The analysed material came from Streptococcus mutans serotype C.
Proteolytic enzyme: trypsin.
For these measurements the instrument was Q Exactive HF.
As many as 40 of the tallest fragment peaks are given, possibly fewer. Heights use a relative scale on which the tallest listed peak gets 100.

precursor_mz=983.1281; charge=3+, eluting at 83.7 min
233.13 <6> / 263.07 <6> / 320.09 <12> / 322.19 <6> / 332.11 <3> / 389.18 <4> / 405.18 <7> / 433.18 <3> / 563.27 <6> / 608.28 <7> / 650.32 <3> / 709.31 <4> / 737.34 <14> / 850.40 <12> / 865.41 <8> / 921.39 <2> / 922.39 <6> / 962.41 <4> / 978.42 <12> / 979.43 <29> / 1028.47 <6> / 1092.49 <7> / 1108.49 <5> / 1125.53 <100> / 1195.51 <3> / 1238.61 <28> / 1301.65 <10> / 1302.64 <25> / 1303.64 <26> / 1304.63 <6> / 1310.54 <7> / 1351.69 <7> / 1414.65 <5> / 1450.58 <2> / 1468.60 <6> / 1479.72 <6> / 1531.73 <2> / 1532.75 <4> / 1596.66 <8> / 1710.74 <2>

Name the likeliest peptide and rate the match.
{"NNHLEELESEDSAQILPYQSAQEFR": 0.99}

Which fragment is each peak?
| m/z | ion |
|---|---|
| 322.19 | y2 |
| 332.11 | int SED |
| 389.18 | int PYQ |
| 563.27 | y9++ |
| 608.28 | b5 |
| 650.32 | y5 |
| 850.40 | b7 |
| 865.41 | y7 |
| 962.41 | b8-NH3 |
| 979.43 | b8 |
| 1028.47 | y8 |
| 1108.49 | y9-NH3 |
| 1125.53 | y9 |
| 1195.51 | b10 |
| 1238.61 | y10 |
| 1310.54 | b11 |
| 1351.69 | y11 |
| 1468.60 | b13 |
| 1596.66 | b14 |

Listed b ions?
b5, b7, b8, b10, b11, b13 and b14.

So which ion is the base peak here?
m/z 1125.53 is assigned as y9, that is, the last 9 residues (PYQSAQEFR), charge 1+.

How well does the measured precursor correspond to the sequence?
Calc. m/z 983.1283, error -0.2 ppm.